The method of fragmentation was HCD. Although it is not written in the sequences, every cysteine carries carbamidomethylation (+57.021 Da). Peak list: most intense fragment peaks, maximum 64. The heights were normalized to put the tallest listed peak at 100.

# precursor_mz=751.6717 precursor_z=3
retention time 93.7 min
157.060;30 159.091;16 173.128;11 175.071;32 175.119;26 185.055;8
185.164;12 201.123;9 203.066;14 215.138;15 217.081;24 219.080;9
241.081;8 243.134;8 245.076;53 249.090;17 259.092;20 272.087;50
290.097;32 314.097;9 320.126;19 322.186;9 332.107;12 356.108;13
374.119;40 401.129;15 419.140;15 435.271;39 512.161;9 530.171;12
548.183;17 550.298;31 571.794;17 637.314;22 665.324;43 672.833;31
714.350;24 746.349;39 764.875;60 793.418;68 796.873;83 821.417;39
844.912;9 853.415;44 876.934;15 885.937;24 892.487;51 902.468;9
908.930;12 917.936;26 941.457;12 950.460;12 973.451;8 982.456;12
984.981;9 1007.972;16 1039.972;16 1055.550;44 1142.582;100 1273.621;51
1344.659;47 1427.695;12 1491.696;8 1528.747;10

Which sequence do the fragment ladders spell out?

The precursor sits at m/z 751.6717 with charge 3+, so the neutral mass is 2251.993 Da.

Series: y; read from: C-terminus; start: water plus a proton (19.018):
y1 175.119: +156.101 = R
y2 322.186: +147.067 = F
y3 435.271: +113.085 = L/I
y4 550.298: +115.027 = D
y5 665.324: +115.026 = D
y6 793.418: +128.094 = K
y7 892.487: +99.069 = V
y8 1055.550: +163.063 = Y
y9 1142.582: +87.032 = S
y10 1273.621: +131.039 = M
y11 1344.659: +71.038 = A
y12 1491.696: +147.037 = M(+15.99)
The whole peptide (MH+) lies 761.30 above the last y ion, matching residues left unassigned

From a start of one proton (1.007), the b ions read from the N-terminal end:
b2 175.071: +174.064 = perhaps S + S
b3 290.097: +115.026 = D
b4 419.140: +129.043 = E
b5 548.183: +129.043 = E

The complement of y 1491.696 lies 214.13 from b 548.183: tentatively L/I + T, order unknown

Sequence with mass gaps: {174.064}DEE{214.13}M(+15.99)AMSYVKDDLFR. L is written for L/I.

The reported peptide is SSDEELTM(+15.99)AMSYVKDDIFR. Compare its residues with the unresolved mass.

174.064 = SS (calculated 174.064)
214.13 = LT (calculated 214.132)
The whole peptide comes to 2251.998 Da, against 2251.993 measured.

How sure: 0.99
Matched peaks: y1 175.119; y2 322.186; y3 435.271; y4 550.298; y5 665.324; y6 793.418; y7 892.487; y8 1055.550; y9 1142.582; y9^2+ 571.794; y10 1273.621; y10^2+ 637.314; y11 1344.659; y11^2+ 672.833; y12 1491.696; y12^2+ 746.349; y13^2+ 796.873; y14^2+ 853.415; y15^2+ 917.936; y16^2+ 982.456; y17^2+ 1039.972; b2 175.071; b3 290.097; b4 419.140; b5 548.183; y12-CH4SO 1427.695; y12-CH4SO^2+ 714.350; y13-CH4SO 1528.747; y13-CH4SO^2+ 764.875; y14-CH4SO^2+ 821.417; y15-CH4SO^2+ 885.937; y15-H2O^2+ 908.930; y16-CH4SO^2+ 950.460; y16-H2O^2+ 973.451; y17-CH4SO^2+ 1007.972; b2-H2O 157.060; b3-H2O 272.087; b4-H2O 401.129; b5-H2O 530.171; int. SD-H2O 185.055; int. SD 203.066; int. LT 215.138; int. DE-CO 217.081; int. M(+15.99)A 219.080; int. EE-H2O 241.081; int. EL 243.134; int. DE 245.076; int. TM(+15.99) 249.090; int. EE 259.092; int. SDE-H2O 314.097; int. TM(+15.99)A 320.126; int. SDE 332.107; int. DEE-H2O 356.108; int. DEE 374.119